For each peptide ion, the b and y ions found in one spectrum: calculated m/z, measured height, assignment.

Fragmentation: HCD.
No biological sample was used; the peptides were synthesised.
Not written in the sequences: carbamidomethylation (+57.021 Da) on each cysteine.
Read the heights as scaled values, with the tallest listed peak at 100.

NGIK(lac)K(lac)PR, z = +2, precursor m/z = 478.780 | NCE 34
175.119;38 = y1, 272.172;5 = y2, 285.156;37 = b3, 472.288;13 = y3, 672.404;100 = y4
842.509;10 = y6

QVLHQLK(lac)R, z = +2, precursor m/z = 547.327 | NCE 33
175.119;25 = y1, 228.134;24 = b2, 341.218;8 = b3, 375.235;14 = y2, 377.222;80 = y5++
433.764;24 = y6++, 460.272;4 = b7++, 478.277;8 = b4, 483.298;10 = y7++, 488.319;30 = y3
616.378;91 = y4, 719.420;3 = b6, 753.437;100 = y5, 866.521;92 = y6, 965.589;4 = y7

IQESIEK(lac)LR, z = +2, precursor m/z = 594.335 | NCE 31
175.119;18 = y1, 242.150;45 = b2, 288.203;8 = y2, 365.727;1 = y5++, 371.193;11 = b3
409.243;3 = y6++, 458.225;5 = b4, 488.319;18 = y3, 537.793;2 = y8++, 617.362;30 = y4
730.446;12 = y5, 817.478;42 = y6, 946.520;100 = y7, 1074.579;7 = y8

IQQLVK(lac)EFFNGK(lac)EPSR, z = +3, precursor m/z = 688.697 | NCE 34
175.119;19 = y1, 180.106;2 = y3++, 242.150;35 = b2, 262.151;3 = y2, 344.685;1 = y5++
359.204;76 = y3, 370.208;36 = b3, 373.196;2 = y6++, 391.742;5 = b6++, 483.293;23 = b4
488.246;36 = y4, 529.798;2 = b8++, 582.361;24 = b5, 688.362;33 = y5, 688.864;1 = b11++
741.865;1 = y11++, 745.384;73 = y6, 782.477;9 = b6, 859.427;100 = y7, 911.520;14 = b7
945.486;1 = b15++, 1006.495;55 = y8, 1058.588;5 = b8, 1153.564;23 = y9, 1282.606;16 = y10
1482.722;3 = y11, 1581.791;2 = y12

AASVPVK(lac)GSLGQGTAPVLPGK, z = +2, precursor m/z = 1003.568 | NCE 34
143.081;7 = b2, 147.113;11 = y1, 204.134;11 = y2, 230.114;21 = b3, 301.187;100 = y3
329.182;4 = b4, 414.271;18 = y4, 426.235;3 = b5, 610.392;24 = y6, 681.429;5 = y7
782.477;2 = y8, 839.480;12 = y17++, 839.499;12 = y9, 869.473;1 = b9, 967.557;3 = y10
982.557;2 = b10, 1024.579;13 = y11, 1137.663;3 = y12, 1224.695;4 = y13, 1281.716;19 = y14
1481.832;9 = y15, 1677.953;17 = y17

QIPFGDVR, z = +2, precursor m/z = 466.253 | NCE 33
175.119;9 = y1, 242.150;6 = b2, 274.187;71 = y2, 297.156;1 = y5++, 339.203;1 = b3
345.682;16 = y6++, 389.214;1 = y3, 446.236;12 = y4, 593.304;25 = y5, 690.357;100 = y6
803.441;1 = y7

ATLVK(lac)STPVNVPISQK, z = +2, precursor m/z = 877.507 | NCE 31
147.113;7 = y1, 173.092;6 = b2, 275.171;4 = y2, 286.176;32 = b3, 362.203;23 = y3
385.245;18 = b4, 475.287;1 = y4, 485.284;1 = b9++, 491.290;1 = y9++, 541.814;1 = y10++
572.340;100 = y5, 585.330;1 = y11++, 585.361;9 = b5, 671.409;8 = y6, 685.388;1 = y12++
734.922;1 = y13++, 773.440;1 = b7, 785.452;9 = y7, 870.493;1 = b8, 884.520;3 = y8
969.562;2 = b9, 981.573;47 = y9, 1082.620;15 = y10, 1083.604;7 = b10, 1169.652;34 = y11
1182.673;2 = b11, 1369.769;14 = y12, 1392.810;1 = b13, 1468.837;2 = y13